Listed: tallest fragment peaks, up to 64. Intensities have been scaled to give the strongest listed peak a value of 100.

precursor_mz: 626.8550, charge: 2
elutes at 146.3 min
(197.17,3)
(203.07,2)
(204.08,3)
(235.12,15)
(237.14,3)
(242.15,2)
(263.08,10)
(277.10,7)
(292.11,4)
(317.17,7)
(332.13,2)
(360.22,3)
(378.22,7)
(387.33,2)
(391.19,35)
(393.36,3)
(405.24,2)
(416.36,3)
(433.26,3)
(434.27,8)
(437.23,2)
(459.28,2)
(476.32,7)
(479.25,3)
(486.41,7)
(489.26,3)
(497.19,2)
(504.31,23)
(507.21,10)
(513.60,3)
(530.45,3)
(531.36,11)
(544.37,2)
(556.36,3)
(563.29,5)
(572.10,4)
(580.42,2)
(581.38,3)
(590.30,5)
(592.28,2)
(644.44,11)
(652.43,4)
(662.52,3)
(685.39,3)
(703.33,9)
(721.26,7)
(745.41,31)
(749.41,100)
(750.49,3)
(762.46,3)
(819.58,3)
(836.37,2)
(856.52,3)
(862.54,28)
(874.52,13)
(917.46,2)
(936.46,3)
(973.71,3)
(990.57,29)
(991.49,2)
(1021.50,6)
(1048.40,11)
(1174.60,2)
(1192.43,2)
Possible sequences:
1) VYQLPAFSLSK (prob. 0.99)
Calculated monoisotopic mass: 1251.6863 Da | Explained intensity: 57% | Bonds covered: 6 of 10 | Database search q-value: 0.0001 | Residues the ladder does not order: V1-Y2, S8-K11
Peak annotations: a2 235.12; b2 263.08; b3 391.19; y4 434.27; a4 476.32; b4-H2O 486.41; b4 504.31; y5-H2O 563.29; y5 581.38; a6 644.44; y6 652.43; y7 749.41; y7 M+1 750.49; b7 819.58; y8 862.54; y9 990.57; y9 M+1 991.49

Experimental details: The sample was sourced from Leishmania donovani. Conditions of this sample: strain: HU3; material: promastigote cells; time: mid-logarithmic growth phase; medium: RPMI with 10% fetal bovine serum and hemin. Digestion of the proteins employed trypsin. Analysis was carried out on LTQ Orbitrap Velos. The fragment scans are low resolution (about ±0.5 m/z).